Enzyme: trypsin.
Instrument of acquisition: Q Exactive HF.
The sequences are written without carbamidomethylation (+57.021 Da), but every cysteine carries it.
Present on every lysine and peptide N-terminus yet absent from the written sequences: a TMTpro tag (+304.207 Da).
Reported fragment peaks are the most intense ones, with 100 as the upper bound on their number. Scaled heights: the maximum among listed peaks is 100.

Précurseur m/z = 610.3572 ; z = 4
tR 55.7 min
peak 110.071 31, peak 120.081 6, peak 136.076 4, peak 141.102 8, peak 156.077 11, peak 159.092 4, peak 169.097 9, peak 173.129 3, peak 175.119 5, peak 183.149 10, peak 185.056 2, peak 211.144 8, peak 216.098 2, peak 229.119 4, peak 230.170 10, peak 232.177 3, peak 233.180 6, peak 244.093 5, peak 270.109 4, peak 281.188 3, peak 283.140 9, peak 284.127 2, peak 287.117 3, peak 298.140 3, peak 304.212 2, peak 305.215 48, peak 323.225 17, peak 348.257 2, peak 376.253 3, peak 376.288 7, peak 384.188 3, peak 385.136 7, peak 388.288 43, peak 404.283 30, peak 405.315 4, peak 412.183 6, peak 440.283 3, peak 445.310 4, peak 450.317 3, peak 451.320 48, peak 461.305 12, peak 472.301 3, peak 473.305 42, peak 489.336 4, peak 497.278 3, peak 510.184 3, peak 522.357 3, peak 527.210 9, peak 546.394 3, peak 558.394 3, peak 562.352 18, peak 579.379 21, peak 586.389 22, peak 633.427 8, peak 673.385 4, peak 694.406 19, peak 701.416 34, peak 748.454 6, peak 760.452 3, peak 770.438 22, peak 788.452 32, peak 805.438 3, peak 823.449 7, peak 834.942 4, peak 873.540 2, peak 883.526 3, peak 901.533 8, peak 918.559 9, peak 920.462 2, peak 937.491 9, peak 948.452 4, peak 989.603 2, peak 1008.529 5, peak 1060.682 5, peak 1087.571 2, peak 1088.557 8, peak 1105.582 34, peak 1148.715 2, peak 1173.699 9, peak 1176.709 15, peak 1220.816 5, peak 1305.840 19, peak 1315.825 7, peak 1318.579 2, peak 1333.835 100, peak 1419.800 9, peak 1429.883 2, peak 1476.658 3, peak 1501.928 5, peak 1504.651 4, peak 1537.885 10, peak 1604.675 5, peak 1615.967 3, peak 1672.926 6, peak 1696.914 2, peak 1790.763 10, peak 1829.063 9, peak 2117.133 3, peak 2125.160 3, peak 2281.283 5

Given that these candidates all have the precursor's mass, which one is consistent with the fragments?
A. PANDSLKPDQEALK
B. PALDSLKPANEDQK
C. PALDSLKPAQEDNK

Answer B: PALDSLKPANEDQK. Matched b and y ions by option: 2 for A, 16 for B and 12 for C.

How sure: almost certain
Peak annotations: PA-CO internal at 141.102 | PA internal at 169.097 | NE-CO internal at 216.098 | LD internal at 229.119 | NE internal at 244.093 | PAN internal at 283.140 | whole tag at 305.215 | PANE internal at 412.183 | a2 at 445.310 | y1 at 451.320 | b2 at 473.305 | PANED internal at 527.210 | LK internal at 546.394 | a3 at 558.394 | y2-NH3 at 562.352 | y2 at 579.379 | b3 at 586.389 | SLK internal at 633.427 | y3 at 694.406 | b4 at 701.416 | DSLK internal at 748.454 | a5 at 760.452 | b5-H2O at 770.438 | b5 at 788.452 | y4-H2O at 805.438 | y4 at 823.449 | a6 at 873.540 | b6-H2O at 883.526 | b6 at 901.533 | y5-NH3 at 920.462 | y5 at 937.491 | y6 at 1008.529 | y7-H2O at 1087.571 | y7-NH3 at 1088.557 | y7 at 1105.582 | a7 at 1305.840 | b7-H2O at 1315.825 | b7 at 1333.835 | b9 at 1501.928 | y8 at 1537.885 | b10 at 1615.967